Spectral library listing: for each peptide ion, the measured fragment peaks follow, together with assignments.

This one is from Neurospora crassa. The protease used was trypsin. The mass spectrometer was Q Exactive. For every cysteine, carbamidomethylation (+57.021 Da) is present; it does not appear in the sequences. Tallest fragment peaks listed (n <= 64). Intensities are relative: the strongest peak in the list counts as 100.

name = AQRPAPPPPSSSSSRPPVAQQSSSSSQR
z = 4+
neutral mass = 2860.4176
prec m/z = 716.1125
#|peak_mz|INTENSITY|annotation
1|101.071|7|imm(Q)
2|110.072|6|
3|126.055|3|
4|129.102|27|
5|141.103|9|int PA-28
6|169.097|13|int PA
7|175.119|12|y1
8|185.165|17|
9|200.104|7|b2
10|213.160|7|
11|216.135|16|
12|227.132|4|b4(2+)
13|261.156|3|
14|262.651|11|b5(2+)
15|275.659|23|
16|297.181|12|
17|302.098|4|
18|302.666|7|b6-17(2+)
19|311.178|97|b6(2+)
20|324.186|9|
21|338.182|6|
22|345.706|12|
23|356.205|7|b3
24|359.704|69|b7(2+)
25|390.209|3|y3
26|408.231|19|b8(2+)
27|453.260|18|b4
28|475.241|6|
29|496.299|13|a5
30|524.296|100|b5
31|546.278|7|
32|550.311|14|
33|564.273|8|y5
34|566.771|8|
35|610.289|17|
36|617.316|11|
37|621.348|30|b6
38|651.305|9|y6
39|689.320|6|
40|718.400|10|b7
41|738.340|23|y7
42|746.355|7|
43|752.388|7|b15(2+)
44|844.917|8|y16(2+)
45|866.393|9|y8
46|875.400|16|
47|884.963|3|
48|888.436|14|y17(2+)
49|931.951|18|y18(2+)
50|934.480|9|
51|966.452|3|y19-18(2+)
52|975.473|21|y19(2+)
53|984.519|4|
54|998.505|7|
55|1004.446|25|
56|1006.466|7|
57|1014.986|21|y20-18(2+)
58|1023.997|92|y20(2+)
59|1048.513|3|
60|1064.001|8|y21-17(2+)
61|1072.520|37|y21(2+)
62|1132.513|3|
63|1219.571|18|
64|1358.674|14|y13
ID confidence: very high, 99%

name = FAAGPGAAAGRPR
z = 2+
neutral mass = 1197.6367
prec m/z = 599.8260
#|peak_mz|INTENSITY|annotation
1|101.072|5|int AG-28
2|106.586|3|
3|110.072|26|
4|112.087|10|imm(R-17)
5|113.072|3|
6|115.087|12|int AA-28
7|120.081|37|imm(F)
8|121.086|3|imm(F) 13C
9|127.087|6|int GP-28
10|129.066|4|int AG
11|129.103|13|
12|130.087|3|
13|134.967|3|
14|136.076|4|
15|143.081|3|int AA
16|143.118|12|
17|144.792|3|
18|147.113|4|
19|155.081|4|int GP
20|158.094|4|y1-17
21|171.113|5|
22|172.298|3|
23|175.119|43|y1
24|186.124|12|
25|191.119|23|a2
26|219.114|21|b2
27|226.119|5|int AGP
28|237.136|3|
29|242.152|4|
30|255.146|13|y2-17
31|272.172|100|y2
32|283.140|4|int AGPG
33|290.152|3|b3
34|326.184|4|
35|327.131|3|
36|352.162|4|
37|354.175|6|
38|369.263|4|
39|411.152|3|
40|418.232|6|y9-17(2+)
41|426.743|30|y9(2+)
42|455.255|34|y10(2+)
43|468.266|3|y4-17
44|490.774|27|y11(2+)
45|526.290|5|y12(2+)
46|539.311|14|y5-17
47|554.735|3|
48|556.330|5|y5
49|610.343|6|y6-17
50|625.373|6|
51|626.368|3|
52|627.370|13|y6
53|676.345|4|
54|681.387|4|y7-17
55|703.406|4|
56|738.405|3|y8-17
57|755.421|4|y8
58|785.408|10|
59|835.443|12|y9-17
60|852.478|5|y9
61|909.497|6|y10
62|913.477|4|
63|963.511|5|y11-17
64|980.535|5|y11
ID confidence: very high, 99%

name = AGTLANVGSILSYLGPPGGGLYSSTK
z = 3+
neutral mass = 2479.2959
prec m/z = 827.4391
#|peak_mz|INTENSITY|annotation
1|120.081|13|
2|127.087|31|int GP-28
3|129.103|12|y1-18
4|130.087|6|y1-17
5|136.076|100|imm(Y)
6|147.113|13|y1
7|155.082|26|int GP
8|159.092|5|
9|169.134|6|
10|183.114|7|int SI-18
11|183.149|5|
12|184.074|13|
13|197.129|5|int TL-18
14|199.181|8|int IL-28
15|200.140|28|
16|201.124|7|int SI
17|211.145|6|
18|212.103|8|b3-18
19|215.140|7|int TL
20|223.108|7|
21|227.176|10|int IL
22|228.135|15|int GGL
23|229.118|5|
24|230.114|9|b3
25|240.135|5|
26|248.161|7|y2
27|249.161|6|
28|254.151|8|
29|296.197|5|
30|297.194|6|
31|312.156|10|
32|325.187|8|b4-18
33|326.171|5|
34|335.195|6|y3
35|354.215|5|
36|382.210|6|int PGGGL
37|383.193|9|
38|396.227|6|b5-18
39|422.226|11|y4
40|470.336|6|
41|479.270|7|
42|483.750|31|y10(2+)
43|511.251|9|b6-17
44|517.281|5|
45|532.276|59|y11(2+)
46|585.288|15|y5
47|592.312|6|
48|609.338|5|b7-18
49|610.321|15|b7-17
50|627.349|9|b7
51|753.391|8|b9-18
52|754.378|5|b9-17
53|755.395|7|y7
54|771.401|5|b9
55|812.418|10|y8
56|849.452|5|
57|866.476|10|b10-18
58|869.439|24|y9
59|935.454|5|
60|966.491|61|y10
61|1045.543|5|y11-18
62|1063.545|41|y11
63|1066.586|10|b12-18
64|1120.566|35|y12
ID confidence: very high, 99%

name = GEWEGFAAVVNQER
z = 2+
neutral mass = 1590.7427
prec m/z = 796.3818
#|peak_mz|INTENSITY|annotation
1|102.056|5|imm(E)
2|110.072|23|
3|120.081|19|imm(F)
4|129.103|19|
5|130.066|9|
6|130.087|5|
7|132.081|5|
8|136.076|18|
9|147.113|7|
10|158.093|5|y1-17
11|159.078|5|a2
12|159.092|100|imm(W)
13|170.060|11|
14|175.120|28|y1
15|183.150|9|
16|184.073|6|
17|185.166|5|
18|187.072|14|b2
19|187.088|9|
20|201.088|5|
21|205.098|5|int GF
22|211.144|6|
23|215.140|10|
24|216.102|5|
25|227.104|5|
26|227.176|4|
27|237.123|6|
28|243.110|5|int NQ
29|243.135|11|
30|244.166|6|
31|249.161|5|
32|251.151|6|
33|277.119|4|
34|288.135|8|int EW-28
35|299.102|11|
36|304.162|6|y2
37|311.172|5|
38|316.130|20|int EW
39|328.130|6|
40|355.138|5|b3-18
41|356.125|6|
42|373.152|21|b3
43|396.225|5|
44|424.187|5|
45|432.221|5|y3
46|457.280|18|
47|475.199|6|
48|502.194|5|b4
49|529.237|12|y4-17
50|539.332|6|
51|546.264|20|y4
52|570.362|4|
53|645.334|31|y5
54|695.312|5|
55|744.402|25|y6
56|802.402|6|
57|815.439|45|y7
58|886.477|56|y8
59|941.450|6|
60|949.455|5|
61|1033.546|15|y9
62|1073.531|5|y10-17
63|1090.567|52|y10
64|1219.606|17|y11
ID confidence: very high, 99%